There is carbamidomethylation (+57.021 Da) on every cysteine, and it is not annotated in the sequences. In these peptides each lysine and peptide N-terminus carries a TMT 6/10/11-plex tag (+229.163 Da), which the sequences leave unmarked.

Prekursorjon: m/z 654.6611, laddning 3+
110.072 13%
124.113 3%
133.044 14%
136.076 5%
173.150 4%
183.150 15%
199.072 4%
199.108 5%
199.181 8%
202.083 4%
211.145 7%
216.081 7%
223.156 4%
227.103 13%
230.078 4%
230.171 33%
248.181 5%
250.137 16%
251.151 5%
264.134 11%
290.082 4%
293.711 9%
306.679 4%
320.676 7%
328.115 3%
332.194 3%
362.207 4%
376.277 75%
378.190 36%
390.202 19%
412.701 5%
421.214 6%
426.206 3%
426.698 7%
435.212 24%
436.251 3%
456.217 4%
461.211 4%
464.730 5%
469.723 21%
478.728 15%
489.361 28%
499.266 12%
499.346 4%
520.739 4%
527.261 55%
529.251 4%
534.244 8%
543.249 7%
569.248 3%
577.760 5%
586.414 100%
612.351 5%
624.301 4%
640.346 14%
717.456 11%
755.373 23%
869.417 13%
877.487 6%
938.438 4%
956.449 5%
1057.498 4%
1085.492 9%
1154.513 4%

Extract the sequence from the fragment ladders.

The neutral mass of the precursor (m/z 654.6611, 3+) is 1960.961 Da.

Beginning at water plus a proton (19.018), read the y ions from the C-terminus:
y1 376.277: +357.259 = K(+229.16)
y2 489.361: +113.084 = L/I
y3 586.414: +97.053 = P
y4 717.456: +131.042 = M
y5 877.487: +160.031 = C(+57.02)
Delta mass, final y ion to intact peptide (MH+): 1084.48 = residues not identified by this step

b series | from N-terminus | start H+ (1.007):
b1 390.202: +389.195 = C(+57.02) with the terminal +229.16
b2 527.261: +137.059 = H
b3 640.346: +113.085 = L/I
b4 755.373: +115.027 = possibly D
b5 869.417: +114.044 = N
b6 956.449: +87.032 = S
b7 1085.492: +129.043 = E

The steps fix CHL[gap 115.027]NSECMPLK, where a mass stands for residues that they leave open. I and L are not distinguished.

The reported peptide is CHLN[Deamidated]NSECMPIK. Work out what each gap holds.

115.027: N[Deamidated], 115.027 by calculation
Whole peptide: calculated 1960.957 Da, measured 1960.961.

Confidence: near certain
Peak annotations: y1 (376.277) | y2 (489.361) | y3 (586.414) | y3++ (293.711) | y4 (717.456) | y5 (877.487) | b1 (390.202) | b2 (527.261) | b2++ (264.134) | b3 (640.346) | b3++ (320.676) | b4 (755.373) | b4++ (378.190) | b5 (869.417) | b5++ (435.212) | b6 (956.449) | b6++ (478.728) | b7 (1085.492) | b7++ (543.249) | b5-H2O++ (426.206) | b5-NH3++ (426.698) | b6-H2O (938.438) | b6-H2O++ (469.723) | b7-H2O++ (534.244) | a1 (362.207) | a2 (499.266) | a3 (612.351) | a7 (1057.498) | internal PI-CO (183.150) | internal NS (202.083) | internal PI (211.145) | internal HL-CO (223.156) | internal N[Deamidated]N (230.078) | internal HL (251.151) | internal EC (290.082) | immonium H (110.072) | immonium C(cam) (133.044) | intact tag (230.171)